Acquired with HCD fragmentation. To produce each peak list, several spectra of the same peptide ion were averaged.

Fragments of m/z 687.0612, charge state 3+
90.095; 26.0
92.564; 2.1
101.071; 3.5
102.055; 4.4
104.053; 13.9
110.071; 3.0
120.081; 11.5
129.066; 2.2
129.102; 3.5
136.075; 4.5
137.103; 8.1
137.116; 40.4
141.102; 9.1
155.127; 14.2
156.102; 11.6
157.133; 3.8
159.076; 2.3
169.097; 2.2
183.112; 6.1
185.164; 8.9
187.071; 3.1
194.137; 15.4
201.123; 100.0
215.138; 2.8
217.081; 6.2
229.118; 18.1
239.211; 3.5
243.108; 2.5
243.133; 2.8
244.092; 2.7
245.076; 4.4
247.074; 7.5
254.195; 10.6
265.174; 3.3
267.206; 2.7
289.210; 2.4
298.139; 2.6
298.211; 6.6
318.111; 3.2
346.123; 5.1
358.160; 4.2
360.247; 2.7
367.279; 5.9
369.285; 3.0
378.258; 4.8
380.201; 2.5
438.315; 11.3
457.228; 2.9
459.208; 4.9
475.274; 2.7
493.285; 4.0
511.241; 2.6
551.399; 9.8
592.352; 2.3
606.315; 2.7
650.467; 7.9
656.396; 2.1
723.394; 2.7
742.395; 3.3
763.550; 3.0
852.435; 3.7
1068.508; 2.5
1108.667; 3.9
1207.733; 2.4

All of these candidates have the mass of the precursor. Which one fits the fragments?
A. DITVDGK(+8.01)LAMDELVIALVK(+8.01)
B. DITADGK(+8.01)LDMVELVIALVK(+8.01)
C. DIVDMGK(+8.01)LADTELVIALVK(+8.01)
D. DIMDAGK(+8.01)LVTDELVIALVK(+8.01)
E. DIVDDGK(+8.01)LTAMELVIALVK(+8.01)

Answer: D

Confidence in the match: very strong, 99%
Fragment matches: {"155.127": "y1", "254.195": "y2", "367.279": "y3", "438.315": "y4", "551.399": "y5", "650.467": "y6", "763.550": "y7", "1108.667": "y10", "1207.733": "y11", "229.118": "b2", "852.435": "b8", "137.116": "y1-H2O", "201.123": "a2", "101.071": "int AG-CO", "129.066": "int AG", "159.076": "int DA-CO", "187.071": "int DA", "194.137": "int GK(+8.01)", "215.138": "int EL-CO", "217.081": "int TD", "243.133": "int EL", "244.092": "int DAG", "245.076": "int DE", "247.074": "int MD", "265.174": "int AGK(+8.01)", "298.211": "int IAL", "318.111": "int MDA", "346.123": "int TDE", "358.160": "int DEL", "378.258": "int AGK(+8.01)L", "380.201": "int DAGK(+8.01)", "457.228": "int DELV", "459.208": "int TDEL", "102.055": "immonium E", "104.053": "immonium M"}